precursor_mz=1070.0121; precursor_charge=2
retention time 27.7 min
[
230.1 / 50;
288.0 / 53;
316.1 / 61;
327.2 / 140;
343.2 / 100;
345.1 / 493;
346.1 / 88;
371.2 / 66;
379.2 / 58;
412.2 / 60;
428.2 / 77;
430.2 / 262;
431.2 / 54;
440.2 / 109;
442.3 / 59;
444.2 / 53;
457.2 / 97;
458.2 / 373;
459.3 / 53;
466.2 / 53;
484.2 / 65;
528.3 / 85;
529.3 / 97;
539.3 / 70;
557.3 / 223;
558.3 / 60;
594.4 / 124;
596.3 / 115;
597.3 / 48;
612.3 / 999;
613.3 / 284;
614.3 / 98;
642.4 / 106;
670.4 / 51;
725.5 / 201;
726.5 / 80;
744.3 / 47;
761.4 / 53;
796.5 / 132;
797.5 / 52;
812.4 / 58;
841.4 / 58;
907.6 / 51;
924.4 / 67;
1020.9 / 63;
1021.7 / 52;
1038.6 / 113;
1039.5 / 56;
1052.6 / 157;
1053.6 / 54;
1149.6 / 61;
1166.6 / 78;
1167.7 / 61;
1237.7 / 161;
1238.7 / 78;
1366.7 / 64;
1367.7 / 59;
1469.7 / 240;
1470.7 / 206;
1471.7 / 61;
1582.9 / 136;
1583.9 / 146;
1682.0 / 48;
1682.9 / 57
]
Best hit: DDGGIVICEAQNQALPSGHSK (prob. 99%)
Modifications: none; Molecular formula: C88H143N27O33S; Calculated monoisotopic mass: 2138.0062 Da; Bonds covered: 15 of 20; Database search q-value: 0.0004; Taxon: Mus musculus; Measured neutral mass: 2138.010 Da
Assigned peaks:
| m/z | ion |
|---|---|
| 288.0 | b3 |
| 327.2 | b4-H2O |
| 345.1 | b4 |
| 371.2 | y3 |
| 428.2 | y4 |
| 430.2 | a5 |
| 440.2 | b5-H2O |
| 458.2 | b5 |
| 459.3 | b5 isotope |
| 529.3 | a6 |
| 539.3 | b6-H2O |
| 557.3 | b6 |
| 558.3 | b6 isotope |
| 594.4 | y6-H2O |
| 612.3 | y6 |
| 613.3 | y6 isotope |
| 642.4 | a7 |
| 670.4 | b7 |
| 725.5 | y7 |
| 726.5 | y7 isotope |
| 796.5 | y8 |
| 797.5 | y8 isotope |
| 841.4 | y16++ |
| 907.6 | y9-NH3 |
| 924.4 | y9 |
| 1038.6 | y10 |
| 1039.5 | y10 isotope |
| 1149.6 | y11-NH3 |
| 1166.6 | y11 |
| 1167.7 | y11 isotope |
| 1237.7 | y12 |
| 1238.7 | y12 isotope |
| 1366.7 | y13 |
| 1367.7 | y13 isotope |
| 1469.7 | y14 |
| 1470.7 | y14 isotope |
| 1582.9 | y15 |
| 1583.9 | y15 isotope |
| 1682.0 | y16 |
| 1682.9 | y16 isotope |

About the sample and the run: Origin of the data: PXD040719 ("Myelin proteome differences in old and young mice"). Sample origin: Mus musculus. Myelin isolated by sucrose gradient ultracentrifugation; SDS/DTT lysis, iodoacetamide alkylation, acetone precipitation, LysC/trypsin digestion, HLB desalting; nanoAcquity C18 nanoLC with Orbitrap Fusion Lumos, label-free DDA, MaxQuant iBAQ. Experimental condition: strain: C57BL/6J; material: sciatic nerve myelin fraction (pooled nerves); extract: myelin isolated by sucrose gradient ultracentrifugation. Digestion enzyme: trypsin. The instrument was Orbitrap Fusion Lumos, and the fragmentation method was HCD. Expect fragment mass errors of up to 0.5 m/z.